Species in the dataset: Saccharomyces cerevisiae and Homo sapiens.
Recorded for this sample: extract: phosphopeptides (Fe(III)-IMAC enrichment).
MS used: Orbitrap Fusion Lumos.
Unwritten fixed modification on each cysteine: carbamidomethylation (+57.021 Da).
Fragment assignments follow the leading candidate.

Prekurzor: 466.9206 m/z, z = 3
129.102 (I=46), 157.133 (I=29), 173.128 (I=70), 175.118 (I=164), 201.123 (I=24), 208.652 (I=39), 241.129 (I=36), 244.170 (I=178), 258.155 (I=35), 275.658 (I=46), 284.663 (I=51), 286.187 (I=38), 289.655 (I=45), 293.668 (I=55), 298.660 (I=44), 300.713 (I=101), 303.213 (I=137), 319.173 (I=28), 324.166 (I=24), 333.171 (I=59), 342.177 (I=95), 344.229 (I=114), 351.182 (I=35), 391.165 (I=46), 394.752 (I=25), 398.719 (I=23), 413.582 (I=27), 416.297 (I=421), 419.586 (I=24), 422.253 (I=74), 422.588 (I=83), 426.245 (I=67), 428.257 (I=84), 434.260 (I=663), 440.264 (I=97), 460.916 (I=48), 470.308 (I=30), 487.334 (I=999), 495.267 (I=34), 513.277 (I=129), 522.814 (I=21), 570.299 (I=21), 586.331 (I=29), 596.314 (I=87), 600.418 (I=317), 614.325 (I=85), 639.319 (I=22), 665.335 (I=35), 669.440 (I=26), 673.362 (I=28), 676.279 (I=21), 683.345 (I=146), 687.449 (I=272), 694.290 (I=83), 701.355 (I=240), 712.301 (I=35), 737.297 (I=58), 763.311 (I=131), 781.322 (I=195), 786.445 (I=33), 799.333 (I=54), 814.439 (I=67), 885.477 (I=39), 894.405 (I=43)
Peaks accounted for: 175.118 y1, 303.213 y2, 416.297 y3, 208.652 y3^2, 487.334 y4, 244.170 y4^2, 600.418 y5, 300.713 y5^2, 687.449 y6, 344.229 y6^2, 394.752 y7^2, 258.155 b2, 712.301 b6, 799.333 b7, 286.187 y2-NH3, 470.308 y4-NH3, 669.440 y6-H2O, 241.129 b2-NH3, 426.245 b4-H3PO4, 513.277 b5-H3PO4, 614.325 b6-H3PO4, 694.290 b6-H2O, 701.355 b7-H3PO4, 781.322 b7-H2O, 351.182 b7-H3PO4^2, 391.165 b7-H2O^2, 814.439 b8-H3PO4, 894.405 b8-H2O, 885.477 b9-H3PO4, 434.260 p-H3PO4^3, 460.916 p-H2O^3, 173.128 internal SL-CO, 201.123 internal SL
ID: TRVS[Phospho]STSLALKR
Confidence: 80%
Could also be: TRVSS[Phospho]TSLALKR - 15%
Observed mass: 1397.740 Da